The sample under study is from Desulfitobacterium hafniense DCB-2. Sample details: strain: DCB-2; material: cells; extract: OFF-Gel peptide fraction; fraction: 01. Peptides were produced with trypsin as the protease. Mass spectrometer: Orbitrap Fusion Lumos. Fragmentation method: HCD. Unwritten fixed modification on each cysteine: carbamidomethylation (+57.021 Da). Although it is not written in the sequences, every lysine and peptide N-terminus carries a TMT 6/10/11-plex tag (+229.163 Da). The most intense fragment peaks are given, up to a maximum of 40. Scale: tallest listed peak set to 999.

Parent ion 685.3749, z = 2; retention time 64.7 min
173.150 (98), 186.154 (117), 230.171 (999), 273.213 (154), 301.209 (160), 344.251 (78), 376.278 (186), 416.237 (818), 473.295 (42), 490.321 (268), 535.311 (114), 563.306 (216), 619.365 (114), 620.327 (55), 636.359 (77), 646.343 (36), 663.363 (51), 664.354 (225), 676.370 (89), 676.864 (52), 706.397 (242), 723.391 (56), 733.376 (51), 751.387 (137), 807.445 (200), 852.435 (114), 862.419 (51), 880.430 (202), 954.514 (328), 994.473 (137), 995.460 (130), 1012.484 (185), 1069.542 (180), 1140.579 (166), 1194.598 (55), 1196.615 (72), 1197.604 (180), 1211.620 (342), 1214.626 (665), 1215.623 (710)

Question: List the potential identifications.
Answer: ADFTSENK
Conf.: very high

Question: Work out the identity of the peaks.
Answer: 230.171: intact tag | 416.237: b2 | 954.514: y6 | 490.321: y2 | 706.397: y4 | 664.354: b4 | 563.306: b3 | 880.430: b6 | 807.445: y5 | 376.278: y1 | 1069.542: y7 | 301.209: b1 | 273.213: a1 | 994.473: b7 | 751.387: b5 | 619.365: y3 | 852.435: a6 | 535.311: a3 | 676.370: precursor-H2O²⁺ | 636.359: a4 | 723.391: a5 | 676.864: precursor-NH3²⁺ | 733.376: b5-H2O | 862.419: b6-H2O | 473.295: y2-NH3 | 646.343: b4-H2O